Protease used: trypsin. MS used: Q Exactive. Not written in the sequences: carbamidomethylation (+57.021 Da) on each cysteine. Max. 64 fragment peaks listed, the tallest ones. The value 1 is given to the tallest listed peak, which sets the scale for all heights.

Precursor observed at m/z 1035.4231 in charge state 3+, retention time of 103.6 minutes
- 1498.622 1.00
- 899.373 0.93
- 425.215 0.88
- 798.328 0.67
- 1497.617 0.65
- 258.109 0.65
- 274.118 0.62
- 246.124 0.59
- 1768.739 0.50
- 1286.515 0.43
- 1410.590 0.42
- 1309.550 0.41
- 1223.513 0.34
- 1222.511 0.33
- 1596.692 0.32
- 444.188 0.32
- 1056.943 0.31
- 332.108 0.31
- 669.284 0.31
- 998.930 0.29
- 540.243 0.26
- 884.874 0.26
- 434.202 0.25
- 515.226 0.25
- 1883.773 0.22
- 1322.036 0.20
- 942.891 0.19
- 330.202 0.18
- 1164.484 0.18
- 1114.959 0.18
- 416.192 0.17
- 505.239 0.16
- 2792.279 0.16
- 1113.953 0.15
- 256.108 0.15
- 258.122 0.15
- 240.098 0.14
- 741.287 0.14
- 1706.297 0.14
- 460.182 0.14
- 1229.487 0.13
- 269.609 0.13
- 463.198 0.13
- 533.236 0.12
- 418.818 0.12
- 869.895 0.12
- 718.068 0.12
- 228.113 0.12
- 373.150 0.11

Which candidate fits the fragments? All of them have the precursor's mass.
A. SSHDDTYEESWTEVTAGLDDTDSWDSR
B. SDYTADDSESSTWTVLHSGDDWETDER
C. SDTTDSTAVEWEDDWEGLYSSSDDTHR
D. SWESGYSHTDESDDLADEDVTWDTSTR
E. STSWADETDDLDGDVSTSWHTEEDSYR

(E)

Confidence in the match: firm
Explained peaks: 425.215 -> y3, 540.243 -> y4, 669.284 -> y5, 798.328 -> y6, 899.373 -> y7, 1222.511 -> y9, 1309.550 -> y10, 1410.590 -> y11, 1497.617 -> y12, 1596.692 -> y13, 1768.739 -> y15, 884.874 -> y15++, 1883.773 -> y16, 998.930 -> y17++, 1113.953 -> y19++, 1164.484 -> y20++, 1286.515 -> y22++, 1322.036 -> y23++, 533.236 -> b5, 258.109 -> b3-H2O, 444.188 -> b4-H2O, 515.226 -> b5-H2O, 505.239 -> a5, 246.124 -> internal SW-CO, 256.108 -> internal SW-H2O, 258.122 -> internal WA, 274.118 -> internal SW, 332.108 -> internal TDD, 373.150 -> internal WAD, 460.182 -> internal SWAD, 1223.513 -> y9 M+1, 1498.622 -> y12 M+1